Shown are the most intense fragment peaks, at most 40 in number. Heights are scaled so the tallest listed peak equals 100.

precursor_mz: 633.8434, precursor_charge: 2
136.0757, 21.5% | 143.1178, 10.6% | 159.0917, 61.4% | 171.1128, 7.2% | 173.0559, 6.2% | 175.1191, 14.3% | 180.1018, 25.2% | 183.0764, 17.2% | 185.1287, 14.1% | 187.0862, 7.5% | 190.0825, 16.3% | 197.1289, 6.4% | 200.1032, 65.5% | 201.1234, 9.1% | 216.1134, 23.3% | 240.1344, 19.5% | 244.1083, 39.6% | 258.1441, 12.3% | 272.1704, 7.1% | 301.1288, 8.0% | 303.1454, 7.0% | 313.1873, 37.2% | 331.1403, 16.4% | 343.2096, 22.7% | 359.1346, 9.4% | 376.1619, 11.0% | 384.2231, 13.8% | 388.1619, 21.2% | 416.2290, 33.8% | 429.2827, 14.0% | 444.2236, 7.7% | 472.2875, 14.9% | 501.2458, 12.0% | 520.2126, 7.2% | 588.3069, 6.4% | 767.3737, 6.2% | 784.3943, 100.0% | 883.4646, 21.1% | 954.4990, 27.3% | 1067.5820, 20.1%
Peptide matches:
1) AQLAVPTQDAPR, 0.99
Calculated mass: 1265.6728 Da
Bond coverage: 7 of 11
Protein: Uncharacterized protein (PTSG_04120, F2U6N0)
Position in protein: 133-144
Neutral mass: 1265.672 Da
Stretches of unproven order: A1-Q2, P6-D9
Fragment assignments: 143.1178 -> int(AV-CO), 171.1128 -> int(AV), 175.1191 -> y1, 183.0764 -> b2-NH3, 185.1287 -> int(LA), 197.1289 -> int(VP), 200.1032 -> b2, 272.1704 -> y2, 313.1873 -> b3, 343.2096 -> y3, 384.2231 -> b4, 767.3737 -> y7-NH3, 784.3943 -> y7, 883.4646 -> y8, 954.4990 -> y9, 1067.5820 -> y10

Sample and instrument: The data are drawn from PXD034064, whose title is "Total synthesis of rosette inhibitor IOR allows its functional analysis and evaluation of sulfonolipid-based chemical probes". The sample was digested using trypsin.